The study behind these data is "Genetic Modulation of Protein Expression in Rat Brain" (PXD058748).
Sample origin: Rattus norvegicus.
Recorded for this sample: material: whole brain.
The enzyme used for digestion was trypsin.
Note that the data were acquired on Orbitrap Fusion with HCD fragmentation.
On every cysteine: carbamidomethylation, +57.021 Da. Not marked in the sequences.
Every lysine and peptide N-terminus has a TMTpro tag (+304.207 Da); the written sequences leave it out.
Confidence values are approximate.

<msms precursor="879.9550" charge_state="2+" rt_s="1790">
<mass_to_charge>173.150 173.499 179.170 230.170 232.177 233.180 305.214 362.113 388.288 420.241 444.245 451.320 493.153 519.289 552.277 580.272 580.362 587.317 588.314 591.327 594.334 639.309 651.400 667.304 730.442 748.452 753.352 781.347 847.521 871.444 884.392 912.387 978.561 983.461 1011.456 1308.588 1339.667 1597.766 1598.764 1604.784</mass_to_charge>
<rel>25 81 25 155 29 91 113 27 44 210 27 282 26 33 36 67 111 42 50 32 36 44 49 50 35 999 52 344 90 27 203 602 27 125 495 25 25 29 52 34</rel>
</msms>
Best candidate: DCSNMVPAEK
P(correct): 0.99
Modifications: only the fixed ones
Chemical formula: C61[13C]14H125N15[15N]4O24S2
Calculated monoisotopic mass: 1757.8937 Da
Precursor error: +1.0 ppm
Share of listed intensity explained: 84%
Precursor neutral mass: 1757.895 Da
Interpreted peaks:
305.21: tag ion
362.11: int(CSN)
420.24: b1
451.32: y1
493.15: int(CSNM)
552.28: a2
580.27: b2
580.36: y2
639.31: a3
651.40: y3
667.30: b3
730.44: y4-H2O
748.45: y4
753.35: a4
781.35: b4
847.52: y5
871.44: precursor-NH3^2
884.39: a5
912.39: b5
978.56: y6
983.46: a6
1011.46: b6
1308.59: b9
1339.67: y9